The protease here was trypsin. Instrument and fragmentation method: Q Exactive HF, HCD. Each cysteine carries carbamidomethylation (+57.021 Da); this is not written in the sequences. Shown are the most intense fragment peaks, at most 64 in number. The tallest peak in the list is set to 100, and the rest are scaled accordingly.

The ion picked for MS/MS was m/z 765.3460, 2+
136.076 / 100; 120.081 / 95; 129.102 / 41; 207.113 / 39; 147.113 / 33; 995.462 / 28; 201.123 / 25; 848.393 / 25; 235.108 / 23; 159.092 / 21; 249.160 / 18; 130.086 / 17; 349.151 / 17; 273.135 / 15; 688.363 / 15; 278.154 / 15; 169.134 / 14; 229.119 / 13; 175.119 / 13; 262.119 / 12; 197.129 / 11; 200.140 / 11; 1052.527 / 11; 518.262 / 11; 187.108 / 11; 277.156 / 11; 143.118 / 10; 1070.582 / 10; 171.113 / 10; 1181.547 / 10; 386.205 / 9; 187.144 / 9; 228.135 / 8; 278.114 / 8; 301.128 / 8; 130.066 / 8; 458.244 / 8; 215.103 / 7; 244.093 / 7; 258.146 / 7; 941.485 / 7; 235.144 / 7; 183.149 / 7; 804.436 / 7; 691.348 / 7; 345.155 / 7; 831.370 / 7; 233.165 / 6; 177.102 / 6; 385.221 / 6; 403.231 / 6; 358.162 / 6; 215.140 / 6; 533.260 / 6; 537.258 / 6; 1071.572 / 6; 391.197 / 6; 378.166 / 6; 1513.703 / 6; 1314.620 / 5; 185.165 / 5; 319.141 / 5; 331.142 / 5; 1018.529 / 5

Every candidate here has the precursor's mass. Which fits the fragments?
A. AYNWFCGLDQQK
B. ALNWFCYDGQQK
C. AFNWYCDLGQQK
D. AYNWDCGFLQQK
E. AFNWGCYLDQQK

A, namely AYNWFCGLDQQK. Matched fragment ions of the b and y series: 9 for A, 2 for B, 4 for C, 6 for D and 3 for E.

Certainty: 99%
Peak labels: 120.081 imm(F), 129.102 y1-H2O, 130.086 y1-NH3, 136.076 imm(Y), 143.118 internal-GL-CO, 147.113 y1, 159.092 imm(W), 171.113 internal-GL, 201.123 internal-LD-CO, 207.113 a2, 229.119 internal-LD, 235.108 b2, 244.093 internal-DQ, 258.146 y2-NH3, 273.135 internal-NW-CO, 278.114 internal-YN, 301.128 internal-NW, 331.142 b3-H2O, 349.151 b3, 385.221 y3-H2O, 386.205 y3-NH3, 403.231 y3, 518.262 y4, 688.363 y6, 831.370 y7-NH3, 848.393 y7, 995.462 y8, 1181.547 y9